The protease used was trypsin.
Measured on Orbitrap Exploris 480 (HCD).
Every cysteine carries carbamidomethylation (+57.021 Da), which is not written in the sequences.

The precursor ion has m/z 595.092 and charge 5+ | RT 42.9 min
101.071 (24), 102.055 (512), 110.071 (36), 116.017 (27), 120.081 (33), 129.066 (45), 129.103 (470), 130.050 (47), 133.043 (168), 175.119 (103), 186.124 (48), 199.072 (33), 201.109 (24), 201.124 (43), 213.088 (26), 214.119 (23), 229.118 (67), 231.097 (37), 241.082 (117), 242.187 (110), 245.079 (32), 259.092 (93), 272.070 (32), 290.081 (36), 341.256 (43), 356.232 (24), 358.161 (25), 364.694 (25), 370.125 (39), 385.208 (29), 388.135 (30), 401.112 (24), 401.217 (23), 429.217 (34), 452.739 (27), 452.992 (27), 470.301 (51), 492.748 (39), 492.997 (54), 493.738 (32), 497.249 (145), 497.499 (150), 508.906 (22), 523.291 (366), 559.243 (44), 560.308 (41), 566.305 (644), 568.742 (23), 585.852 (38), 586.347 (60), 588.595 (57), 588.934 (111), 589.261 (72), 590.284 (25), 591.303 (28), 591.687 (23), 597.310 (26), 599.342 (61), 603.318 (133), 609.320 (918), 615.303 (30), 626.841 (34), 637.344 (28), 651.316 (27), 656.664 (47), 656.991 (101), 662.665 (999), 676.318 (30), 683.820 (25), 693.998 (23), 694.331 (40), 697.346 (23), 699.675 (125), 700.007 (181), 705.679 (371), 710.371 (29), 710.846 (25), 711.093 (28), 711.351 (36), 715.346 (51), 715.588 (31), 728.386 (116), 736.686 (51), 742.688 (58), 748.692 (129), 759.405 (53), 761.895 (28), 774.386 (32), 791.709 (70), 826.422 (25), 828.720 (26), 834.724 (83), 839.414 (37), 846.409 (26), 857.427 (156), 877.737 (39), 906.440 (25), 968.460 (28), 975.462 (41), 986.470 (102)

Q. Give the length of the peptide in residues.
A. It has 24 residues.

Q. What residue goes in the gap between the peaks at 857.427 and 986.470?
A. The separation is 129.043, consistent with glutamate (E) at residue mass 129.043.

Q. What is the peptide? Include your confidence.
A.
- LKVEEEEECEEGQIPRPRPQHPER [99%]

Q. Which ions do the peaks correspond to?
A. 175.119 [y(1)] | 401.217 [y(3)] | 201.109 [y(3)^2] | 523.291 [y(13)^3] | 566.305 [y(14)^3] | 609.320 [y(15)^3] | 662.665 [y(16)^3] | 705.679 [y(17)^3] | 748.692 [y(18)^3] | 791.709 [y(19)^3] | 834.724 [y(20)^3] | 877.737 [y(21)^3] | 242.187 [b(2)] | 341.256 [b(3)] | 470.301 [b(4)] | 599.342 [b(5)] | 728.386 [b(6)] | 364.694 [b(6)^2] | 857.427 [b(7)] | 429.217 [b(7)^2] | 986.470 [b(8)] | 493.738 [b(8)^2] | 626.841 [y(10)-17^2] | 710.371 [b(6)-18] | 711.351 [b(6)-17] | 839.414 [b(7)-18] | 968.460 [b(8)-18] | 591.687 [prec-17^5] | 201.124 [internal VE-28] | 229.118 [internal VE] | 231.097 [internal EE-28] | 241.082 [internal EE-18] | 259.092 [internal EE] | 272.070 [internal EC-18] | 290.081 [internal EC] | 358.161 [internal VEE] | 370.125 [internal EEE-18] | 388.135 [internal EEE] | 101.071 [imm(Q)] | 102.055 [imm(E)] | 110.071 [imm(H)] | 133.043 [imm(C(cam))]

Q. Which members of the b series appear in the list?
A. b2, b3, b4, b5, b6, b7 and b8.

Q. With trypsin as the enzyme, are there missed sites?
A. Missed cleavage count: 1; located after K2.

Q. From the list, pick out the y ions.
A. y1, y3, y13, y14, y15, y16, y17, y18, y19, y20 and y21.